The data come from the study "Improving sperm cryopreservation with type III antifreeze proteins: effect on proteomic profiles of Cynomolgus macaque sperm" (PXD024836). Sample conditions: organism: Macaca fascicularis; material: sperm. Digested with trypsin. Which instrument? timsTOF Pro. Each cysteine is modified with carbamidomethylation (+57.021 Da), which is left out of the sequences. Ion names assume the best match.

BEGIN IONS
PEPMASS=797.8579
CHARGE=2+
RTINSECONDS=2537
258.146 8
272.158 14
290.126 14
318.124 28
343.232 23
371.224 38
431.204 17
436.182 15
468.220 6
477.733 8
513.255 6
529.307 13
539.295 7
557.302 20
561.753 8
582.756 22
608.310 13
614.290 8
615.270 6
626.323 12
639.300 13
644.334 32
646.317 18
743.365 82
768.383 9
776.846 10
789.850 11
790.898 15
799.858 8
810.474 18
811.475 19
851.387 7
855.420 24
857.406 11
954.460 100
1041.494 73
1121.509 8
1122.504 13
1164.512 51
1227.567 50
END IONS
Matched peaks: [(436.182, "y3"), (851.387, "y7"), (1164.512, "y10"), (582.756, "y10++"), (639.300, "y11++"), (318.124, "b2"), (431.204, "b3"), (290.126, "a2")]
Putative IDs:
- WMIPSEAKESMDK(carb): very weak
Measured neutral mass: 1593.701 Da